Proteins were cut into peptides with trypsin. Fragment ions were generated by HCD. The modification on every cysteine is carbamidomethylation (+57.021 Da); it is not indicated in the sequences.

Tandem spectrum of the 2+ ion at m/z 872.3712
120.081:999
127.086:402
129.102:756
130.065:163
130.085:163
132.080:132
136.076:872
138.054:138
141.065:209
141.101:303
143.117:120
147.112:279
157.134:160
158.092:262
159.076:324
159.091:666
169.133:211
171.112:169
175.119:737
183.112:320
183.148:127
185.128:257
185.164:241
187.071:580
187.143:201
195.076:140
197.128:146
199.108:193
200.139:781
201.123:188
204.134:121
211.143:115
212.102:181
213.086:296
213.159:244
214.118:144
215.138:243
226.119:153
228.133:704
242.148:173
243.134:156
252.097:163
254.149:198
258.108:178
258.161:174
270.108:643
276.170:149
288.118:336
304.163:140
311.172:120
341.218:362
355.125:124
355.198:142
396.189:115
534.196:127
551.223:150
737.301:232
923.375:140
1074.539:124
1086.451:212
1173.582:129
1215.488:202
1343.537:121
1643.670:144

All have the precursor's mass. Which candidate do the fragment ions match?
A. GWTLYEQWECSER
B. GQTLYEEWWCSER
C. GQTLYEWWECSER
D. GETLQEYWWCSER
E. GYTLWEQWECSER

Result: D, GETLQEYWWCSER. Ion types: b and y; matched: 3 for A, 5 for B, 3 for C, 10 for D and 3 for E.

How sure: secure
Peak assignments: 136.076 Imm-Y, 158.092 y1-NH3, 159.076 a2, 159.091 Imm-W, 175.119 y1, 187.071 b2, 270.108 b3-H2O, 288.118 b3, 304.163 y2, 534.196 y4-NH3, 551.223 y4, 737.301 y5, 923.375 y6, 1086.451 y7, 1215.488 y8, 1343.537 y9